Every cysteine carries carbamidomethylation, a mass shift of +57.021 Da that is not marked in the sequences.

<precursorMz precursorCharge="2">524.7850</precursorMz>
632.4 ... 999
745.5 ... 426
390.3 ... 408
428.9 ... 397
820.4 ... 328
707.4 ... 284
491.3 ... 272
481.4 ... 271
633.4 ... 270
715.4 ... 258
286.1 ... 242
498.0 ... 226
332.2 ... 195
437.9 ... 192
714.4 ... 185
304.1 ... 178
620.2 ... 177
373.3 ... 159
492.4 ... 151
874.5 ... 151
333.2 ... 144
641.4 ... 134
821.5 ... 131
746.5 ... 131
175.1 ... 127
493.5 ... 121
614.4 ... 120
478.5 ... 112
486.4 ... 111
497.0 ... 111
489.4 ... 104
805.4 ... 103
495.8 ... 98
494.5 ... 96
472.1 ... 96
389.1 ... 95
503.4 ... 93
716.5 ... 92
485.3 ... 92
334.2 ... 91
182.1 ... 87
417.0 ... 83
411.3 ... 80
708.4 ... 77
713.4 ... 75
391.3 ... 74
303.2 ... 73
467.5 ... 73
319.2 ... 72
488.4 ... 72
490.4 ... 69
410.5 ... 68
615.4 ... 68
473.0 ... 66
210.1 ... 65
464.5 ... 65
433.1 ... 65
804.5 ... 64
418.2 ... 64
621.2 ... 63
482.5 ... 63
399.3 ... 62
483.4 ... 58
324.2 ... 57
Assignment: SSEIELSKR
Confidence: very high, 99%
Chemical formula: C43H77N13O17
Theoretical neutral mass: 1047.5560 Da
Mass error: -0.6 ppm
Explained intensity: 48%
Backbone bonds with an ion: 6 of 8
Fragment ions:
632.4  y5+
745.5  y6+
390.3  y3+
428.9  y7-H2O++ or b8-H2O++
481.4  y8++
633.4  y5+ M+1
286.1  b3-H2O+
437.9  y7++ or b8++
304.1  b3+
373.3  y6++ or y3-NH3+
874.5  y7+ or b8+
641.4  b6-H2O+
746.5  y6+ M+1
175.1  b2+ or y1+
614.4  y5-H2O+
503.4  y4+
485.3  y4-H2O+
391.3  y3+ M+1
303.2  y2+
399.3  b4-H2O+

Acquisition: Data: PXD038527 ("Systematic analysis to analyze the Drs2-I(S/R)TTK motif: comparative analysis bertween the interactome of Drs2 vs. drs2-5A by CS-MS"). Sample organism: Saccharomyces cerevisiae. Sample conditions: material: cells; treatment: DSSO crosslinking 2.5 mM; extract: GFP-Trap pull-down. Protease used: trypsin. Tandem mass spectra were obtained on LTQ Orbitrap Velos by means of CID fragmentation. Fragments were measured at unit resolution, so match them within 0.5 m/z.